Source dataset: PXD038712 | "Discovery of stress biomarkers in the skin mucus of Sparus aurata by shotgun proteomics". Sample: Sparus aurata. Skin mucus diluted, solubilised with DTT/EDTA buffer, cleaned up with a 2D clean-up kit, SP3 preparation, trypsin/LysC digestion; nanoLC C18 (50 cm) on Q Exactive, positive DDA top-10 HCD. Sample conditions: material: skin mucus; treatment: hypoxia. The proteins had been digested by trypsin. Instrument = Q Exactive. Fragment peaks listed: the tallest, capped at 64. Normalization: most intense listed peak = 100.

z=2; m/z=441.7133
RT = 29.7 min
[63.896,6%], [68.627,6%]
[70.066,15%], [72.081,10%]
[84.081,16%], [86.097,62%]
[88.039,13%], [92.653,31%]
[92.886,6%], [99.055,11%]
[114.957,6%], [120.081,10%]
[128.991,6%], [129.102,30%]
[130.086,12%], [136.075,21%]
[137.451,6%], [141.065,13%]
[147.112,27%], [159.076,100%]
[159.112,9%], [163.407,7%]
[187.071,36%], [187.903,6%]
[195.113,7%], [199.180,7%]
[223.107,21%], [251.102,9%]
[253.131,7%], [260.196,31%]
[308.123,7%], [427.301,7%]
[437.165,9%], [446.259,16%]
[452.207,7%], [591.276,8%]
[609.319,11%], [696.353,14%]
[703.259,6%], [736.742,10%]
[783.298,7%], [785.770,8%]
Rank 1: DASYGELK
Probability correct: 0.99
Runners-up: n/a
Modified residues: none | Mass error: -1.1 ppm | Explained intensity: 66% | Bonds covered: 5 of 7 | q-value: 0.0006 | Protein match: Desmoplakin b (LOC115591463, A0A671W225) | Taxon: Sparus aurata
Fragment annotation: 147.112 -> y1 +K | 260.196 -> y2 +L | 446.259 -> y4 +GE | 609.319 -> y5 +Y | 696.353 -> y6 +S | 187.071 -> b2 +DA | 437.165 -> b4 +SY | 129.102 -> y1-18 | 130.086 -> y1-17 | 88.039 -> a1 | 159.076 -> a2 | 223.107 -> internal SY-28 | 251.102 -> internal SY | 308.123 -> internal SYG | 84.081 -> immonium K-17 | 86.097 -> immonium L/I | 136.075 -> immonium Y